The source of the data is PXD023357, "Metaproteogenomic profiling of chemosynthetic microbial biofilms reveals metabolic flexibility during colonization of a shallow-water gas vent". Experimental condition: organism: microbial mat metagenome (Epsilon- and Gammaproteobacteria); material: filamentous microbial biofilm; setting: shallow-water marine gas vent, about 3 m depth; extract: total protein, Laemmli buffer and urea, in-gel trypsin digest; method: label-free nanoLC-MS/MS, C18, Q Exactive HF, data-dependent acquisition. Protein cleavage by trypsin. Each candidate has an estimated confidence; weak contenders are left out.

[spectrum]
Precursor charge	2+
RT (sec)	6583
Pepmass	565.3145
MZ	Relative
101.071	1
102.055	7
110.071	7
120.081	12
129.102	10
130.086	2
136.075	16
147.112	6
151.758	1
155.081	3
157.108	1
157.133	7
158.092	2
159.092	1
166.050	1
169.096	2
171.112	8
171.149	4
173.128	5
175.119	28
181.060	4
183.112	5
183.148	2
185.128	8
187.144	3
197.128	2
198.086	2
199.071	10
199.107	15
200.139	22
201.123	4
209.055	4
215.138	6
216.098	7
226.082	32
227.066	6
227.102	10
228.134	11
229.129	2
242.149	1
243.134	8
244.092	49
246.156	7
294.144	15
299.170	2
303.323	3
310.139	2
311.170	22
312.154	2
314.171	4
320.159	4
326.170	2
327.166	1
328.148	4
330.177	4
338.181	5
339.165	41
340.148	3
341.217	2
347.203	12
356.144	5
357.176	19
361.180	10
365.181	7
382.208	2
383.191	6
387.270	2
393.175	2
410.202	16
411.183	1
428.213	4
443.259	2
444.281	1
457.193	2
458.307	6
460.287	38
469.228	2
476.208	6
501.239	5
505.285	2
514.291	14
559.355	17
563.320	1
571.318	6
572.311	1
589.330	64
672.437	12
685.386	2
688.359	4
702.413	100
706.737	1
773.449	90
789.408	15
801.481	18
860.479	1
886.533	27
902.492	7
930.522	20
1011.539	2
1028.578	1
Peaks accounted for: 175.119 [y1] | 246.156 [y2] | 347.203 [y3] | 460.287 [y4] | 589.330 [y5] | 702.413 [y6] | 773.449 [y7] | 886.533 [y8] | 244.092 [b2] | 357.176 [b3] | 428.213 [b4] | 157.108 [y1-H2O] | 158.092 [y1-NH3] | 229.129 [y2-NH3] | 330.177 [y3-NH3] | 443.259 [y4-NH3] | 571.318 [y5-H2O] | 685.386 [y6-NH3] | 226.082 [b2-H2O] | 227.066 [b2-NH3] | 339.165 [b3-H2O] | 340.148 [b3-NH3] | 410.202 [b4-H2O] | 411.183 [b4-NH3] | 102.055 [a1] | 216.098 [a2] | 157.133 [internal LA-CO] | 185.128 [internal LA] | 187.144 [internal LT-CO] | 197.128 [internal LT-H2O] | 200.139 [internal NL-CO] | 215.138 [internal LT] | 228.134 [internal NL] | 243.134 [internal LE] | 299.170 [internal NLA] | 314.171 [internal ALE]
Ranking:
1. ENLALELTAR (almost certain)
Mods: none; Calculated monoisotopic mass: 1128.6139 Da; Share of listed intensity explained: 63%; Backbone bonds with an ion: 8 of 9; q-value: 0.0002; Precursor neutral mass: 1128.614 Da; Order not shown by the fragments: E1-N2